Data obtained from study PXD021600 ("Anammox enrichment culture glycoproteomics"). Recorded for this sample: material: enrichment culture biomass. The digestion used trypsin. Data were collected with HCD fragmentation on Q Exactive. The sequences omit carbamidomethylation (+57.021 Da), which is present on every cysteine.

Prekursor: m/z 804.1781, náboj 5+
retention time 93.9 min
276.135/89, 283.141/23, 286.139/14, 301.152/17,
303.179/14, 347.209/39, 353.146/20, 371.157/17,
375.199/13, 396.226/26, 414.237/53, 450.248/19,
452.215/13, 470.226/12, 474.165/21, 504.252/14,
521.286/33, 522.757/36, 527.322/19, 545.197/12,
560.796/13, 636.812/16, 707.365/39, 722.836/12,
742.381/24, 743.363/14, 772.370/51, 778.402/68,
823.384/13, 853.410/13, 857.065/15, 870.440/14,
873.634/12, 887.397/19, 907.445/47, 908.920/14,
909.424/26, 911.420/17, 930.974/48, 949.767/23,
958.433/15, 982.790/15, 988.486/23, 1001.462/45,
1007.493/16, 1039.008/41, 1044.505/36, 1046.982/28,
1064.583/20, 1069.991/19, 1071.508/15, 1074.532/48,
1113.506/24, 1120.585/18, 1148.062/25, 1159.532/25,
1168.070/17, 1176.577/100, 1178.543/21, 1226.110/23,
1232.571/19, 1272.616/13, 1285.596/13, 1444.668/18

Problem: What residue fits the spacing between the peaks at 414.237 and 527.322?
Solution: The gap comes to 113.085. The residue that fits is leucine or isoleucine (L/I), residue mass 113.084.

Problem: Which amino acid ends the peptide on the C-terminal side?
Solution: Residue: arginine (R).

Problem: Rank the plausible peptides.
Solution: IDGKLPNM[+15.9949]DAVDYTLESHGQTGDVGDLDHEAWAFAGR
How sure: near certain

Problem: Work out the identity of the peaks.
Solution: 286.139 [b3], 301.152 [internal DGK], 303.179 [y3], 396.226 [b4-H2O], 414.237 [b4], 450.248 [y4], 474.165 [internal PNM[+15.9949]D], 521.286 [y5], 522.757 [y9^2], 527.322 [b5], 636.812 [y11^2], 707.365 [y6], 722.836 [y13^2], 772.370 [y14^2], 778.402 [y7], 823.384 [y23^3], 857.065 [y24^3], 907.445 [y8], 908.920 [y17^2], 909.424 [y17^2 isotope], 911.420 [y25^3], 949.767 [y26^3], 982.790 [y27^3], 1001.462 [y19^2], 1044.505 [y9], 1069.991 [y20^2], 1113.506 [y21^2], 1159.532 [y10], 1272.616 [y11], 1444.668 [y13]
Probably mixed in: AFGVEGTTVGFATDGANNRIDIHQGYFDLK, 4+, precursor 804.15. Ions: 276.135 [b3], 742.381 [y6], 870.440 [y7], 1007.493 [y8], 1120.585 [y9]